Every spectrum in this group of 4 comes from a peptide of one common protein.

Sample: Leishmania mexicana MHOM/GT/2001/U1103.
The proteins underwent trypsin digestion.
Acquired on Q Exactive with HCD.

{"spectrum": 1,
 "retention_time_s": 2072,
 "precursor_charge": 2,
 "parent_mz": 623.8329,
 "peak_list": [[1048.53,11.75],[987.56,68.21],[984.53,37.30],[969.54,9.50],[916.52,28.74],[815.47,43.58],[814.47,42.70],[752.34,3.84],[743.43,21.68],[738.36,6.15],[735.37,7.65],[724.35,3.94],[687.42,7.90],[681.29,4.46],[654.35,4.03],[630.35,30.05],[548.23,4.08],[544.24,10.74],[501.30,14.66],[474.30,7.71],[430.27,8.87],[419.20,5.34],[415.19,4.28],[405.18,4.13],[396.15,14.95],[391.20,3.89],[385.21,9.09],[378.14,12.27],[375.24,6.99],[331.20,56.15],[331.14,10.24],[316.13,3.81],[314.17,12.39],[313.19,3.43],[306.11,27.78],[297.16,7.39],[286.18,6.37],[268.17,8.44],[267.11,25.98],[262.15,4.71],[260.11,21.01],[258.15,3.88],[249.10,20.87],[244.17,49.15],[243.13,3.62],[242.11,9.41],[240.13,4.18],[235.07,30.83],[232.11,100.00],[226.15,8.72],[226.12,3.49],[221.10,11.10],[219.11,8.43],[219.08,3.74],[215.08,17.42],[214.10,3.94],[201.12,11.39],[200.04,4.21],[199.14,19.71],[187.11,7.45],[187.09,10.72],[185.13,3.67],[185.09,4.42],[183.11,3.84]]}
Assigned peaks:
* 262.15 = y2 +SR
* 375.24 = y3 +L
* 474.30 = y4 +V
* 687.42 = y6 +NV
* 815.47 = y8 +GA
* 916.52 = y9 +T
* 987.56 = y10 +A
* 260.11 = b2 +C[+57.0215]V
* 331.14 = b3 +A
* 969.54 = y10-H2O
* 232.11 = a2
* 313.19 = internal-NVV
Plausible peptides:
1) C[+57.0215]VATGANVVLSR [near certain, 99%]

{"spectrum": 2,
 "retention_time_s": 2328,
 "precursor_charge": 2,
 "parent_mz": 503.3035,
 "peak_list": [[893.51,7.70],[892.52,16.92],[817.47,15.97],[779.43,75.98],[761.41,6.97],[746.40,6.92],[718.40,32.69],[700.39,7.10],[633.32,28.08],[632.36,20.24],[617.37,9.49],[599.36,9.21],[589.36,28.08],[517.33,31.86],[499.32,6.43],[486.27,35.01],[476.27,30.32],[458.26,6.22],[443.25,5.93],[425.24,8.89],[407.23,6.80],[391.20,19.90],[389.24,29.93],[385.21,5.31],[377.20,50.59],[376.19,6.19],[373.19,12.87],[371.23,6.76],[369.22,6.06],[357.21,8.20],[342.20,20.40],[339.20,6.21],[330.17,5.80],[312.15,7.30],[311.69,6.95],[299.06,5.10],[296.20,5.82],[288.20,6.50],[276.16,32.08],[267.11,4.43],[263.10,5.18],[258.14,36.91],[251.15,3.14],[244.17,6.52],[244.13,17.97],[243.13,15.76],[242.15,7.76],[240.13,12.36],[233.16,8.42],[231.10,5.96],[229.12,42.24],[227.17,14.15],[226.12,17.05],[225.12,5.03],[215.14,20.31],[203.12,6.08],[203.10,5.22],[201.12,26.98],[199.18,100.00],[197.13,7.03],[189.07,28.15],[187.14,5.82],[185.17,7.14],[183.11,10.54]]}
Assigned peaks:
* 276.16 = y2 +EK
* 389.24 = y3 +L
* 517.33 = y4 +K
* 632.36 = y5 +D
* 779.43 = y6 +F
* 892.52 = y7 +I
* 227.17 = b2 +II
* 617.37 = b5 +FDK
* 258.14 = y2-H2O
* 371.23 = y3-H2O
* 499.32 = y4-H2O
* 761.41 = y6-H2O
* 599.36 = b5-H2O
* 357.21 = b6-NH3++
* 199.18 = a2
* 376.19 = internal-IFD
* 391.20 = internal-FDK
Plausible peptides:
1) IIFDKLEK [near certain, 99%]

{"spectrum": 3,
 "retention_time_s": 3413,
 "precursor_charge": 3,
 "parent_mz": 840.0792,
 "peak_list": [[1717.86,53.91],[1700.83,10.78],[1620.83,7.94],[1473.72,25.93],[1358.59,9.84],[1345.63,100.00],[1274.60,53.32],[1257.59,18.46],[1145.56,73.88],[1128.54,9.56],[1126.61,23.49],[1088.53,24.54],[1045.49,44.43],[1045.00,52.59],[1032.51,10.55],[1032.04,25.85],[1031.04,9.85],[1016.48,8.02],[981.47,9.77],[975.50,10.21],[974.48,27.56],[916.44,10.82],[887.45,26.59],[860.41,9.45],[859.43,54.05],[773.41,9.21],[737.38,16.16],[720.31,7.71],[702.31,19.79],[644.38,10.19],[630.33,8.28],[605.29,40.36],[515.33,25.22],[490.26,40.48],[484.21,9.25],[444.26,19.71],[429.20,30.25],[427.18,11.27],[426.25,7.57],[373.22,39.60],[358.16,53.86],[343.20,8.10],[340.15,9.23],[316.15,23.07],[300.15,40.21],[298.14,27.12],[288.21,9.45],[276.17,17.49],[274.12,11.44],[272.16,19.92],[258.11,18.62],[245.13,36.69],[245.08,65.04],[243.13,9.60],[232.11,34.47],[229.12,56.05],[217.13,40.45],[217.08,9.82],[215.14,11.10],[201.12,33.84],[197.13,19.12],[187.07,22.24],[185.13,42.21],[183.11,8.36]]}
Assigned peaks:
* 288.21 = y2 +IR
* 515.33 = y4 +NL
* 644.38 = y5 +E
* 773.41 = y6 +E
* 887.45 = y7 +N
* 974.48 = y8 +S
* 1088.53 = y9 +N
* 1145.56 = y10 +G
* 1274.60 = y11 +E
* 1345.63 = y12 +A
* 1473.72 = y13 +K
* 737.38 = y13++
* 1717.86 = y15 +PF
* 859.43 = y15++
* 185.13 = b2 +AL
* 300.15 = b3 +D
* 429.20 = b4 +E
* 702.31 = b6 +LC[+57.0215]
* 1045.49 = b9 +VPF
* 1128.54 = y10-NH3
* 1257.59 = y11-NH3
* 1700.83 = y15-NH3
* 272.16 = a3
* 187.07 = internal-EG
* 197.13 = internal-VP
* 201.12 = internal-LD-CO
* 215.14 = internal-EL-CO
* 217.08 = internal-DE-CO
* 217.13 = internal-PF-CO
* 229.12 = internal-LD
* 243.13 = internal-EL
* 245.08 = internal-DE
* 245.13 = internal-PF
* 258.11 = internal-AEG
* 274.12 = internal-LC[+57.0215]
* 276.17 = internal-FK
* 340.15 = internal-LDE-H2O
* 358.16 = internal-LDE
* 373.22 = internal-PFK
* 444.26 = internal-PFKA
Plausible peptides:
1) ALDELC[+57.0215]VPFKAEGNSNEENLIR [near certain, 99%]

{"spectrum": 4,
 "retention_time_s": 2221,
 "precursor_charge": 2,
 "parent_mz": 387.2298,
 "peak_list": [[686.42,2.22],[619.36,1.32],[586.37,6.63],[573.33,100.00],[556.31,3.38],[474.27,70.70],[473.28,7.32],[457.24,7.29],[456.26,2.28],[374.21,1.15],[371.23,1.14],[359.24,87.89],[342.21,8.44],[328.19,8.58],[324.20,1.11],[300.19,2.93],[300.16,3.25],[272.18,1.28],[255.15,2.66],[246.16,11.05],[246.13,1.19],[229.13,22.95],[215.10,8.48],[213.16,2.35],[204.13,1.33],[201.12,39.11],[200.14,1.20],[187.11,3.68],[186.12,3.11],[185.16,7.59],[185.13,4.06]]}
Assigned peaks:
* 246.16 = y2 +AR
* 359.24 = y3 +I
* 474.27 = y4 +D
* 573.33 = y5 +V
* 686.42 = y6 +L
* 201.12 = b2 +SL
* 300.19 = b3 +V
* 229.13 = y2-NH3
* 342.21 = y3-NH3
* 457.24 = y4-NH3
* 556.31 = y5-NH3
* 185.13 = internal-IA
* 185.16 = internal-LV-CO
* 187.11 = internal-VD-CO
* 213.16 = internal-LV
* 215.10 = internal-VD
* 300.16 = internal-DIA
* 328.19 = internal-LVD
Plausible peptides:
1) SLVDIAR [near certain, 99%]

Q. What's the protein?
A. T-complex protein 1 subunit eta (LMXM_34_3860, E9B6R4).

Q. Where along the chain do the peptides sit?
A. SLVDIAR (77-83), ALDELCVPFKAEGNSNEENLIR (134-155), IIFDKLEK (271-278), CVATGANVVLSR (279-290).

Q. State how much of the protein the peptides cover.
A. Residue count: 49 covered of 570 total (9%).